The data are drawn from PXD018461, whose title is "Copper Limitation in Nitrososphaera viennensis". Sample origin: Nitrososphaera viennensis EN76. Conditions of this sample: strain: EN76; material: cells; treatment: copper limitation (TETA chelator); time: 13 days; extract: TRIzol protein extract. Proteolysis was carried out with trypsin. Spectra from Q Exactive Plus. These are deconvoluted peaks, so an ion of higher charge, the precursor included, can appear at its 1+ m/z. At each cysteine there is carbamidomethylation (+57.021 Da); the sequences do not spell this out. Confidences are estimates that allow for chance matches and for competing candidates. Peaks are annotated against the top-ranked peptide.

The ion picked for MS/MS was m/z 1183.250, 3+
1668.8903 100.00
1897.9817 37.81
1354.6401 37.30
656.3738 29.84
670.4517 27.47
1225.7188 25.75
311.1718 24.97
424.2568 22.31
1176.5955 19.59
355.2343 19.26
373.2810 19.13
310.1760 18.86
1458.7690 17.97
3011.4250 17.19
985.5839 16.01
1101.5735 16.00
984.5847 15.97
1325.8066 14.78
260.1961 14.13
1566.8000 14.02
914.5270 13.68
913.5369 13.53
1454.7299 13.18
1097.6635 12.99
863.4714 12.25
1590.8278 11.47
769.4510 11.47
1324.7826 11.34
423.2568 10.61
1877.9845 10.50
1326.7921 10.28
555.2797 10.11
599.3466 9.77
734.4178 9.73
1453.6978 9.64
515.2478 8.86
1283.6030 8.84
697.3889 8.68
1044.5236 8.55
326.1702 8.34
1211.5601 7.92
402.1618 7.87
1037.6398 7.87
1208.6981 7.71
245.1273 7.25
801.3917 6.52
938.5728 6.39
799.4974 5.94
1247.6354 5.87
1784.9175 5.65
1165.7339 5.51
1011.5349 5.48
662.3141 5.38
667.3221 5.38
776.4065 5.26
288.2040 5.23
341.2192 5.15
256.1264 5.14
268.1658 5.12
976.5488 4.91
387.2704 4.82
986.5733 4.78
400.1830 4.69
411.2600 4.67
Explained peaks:
ion	m/z
y12	1176.5955
y13 +A	1247.6354
y16 +PFV	1590.8278
b8	801.3917
b10 +IP	1011.5349
b6-H2O	555.2797
Best hit: SDVATVIDIPIDPDEDVYPFVAPGTSLKDMITGG (60%)
Observed mass: 3546.728 Da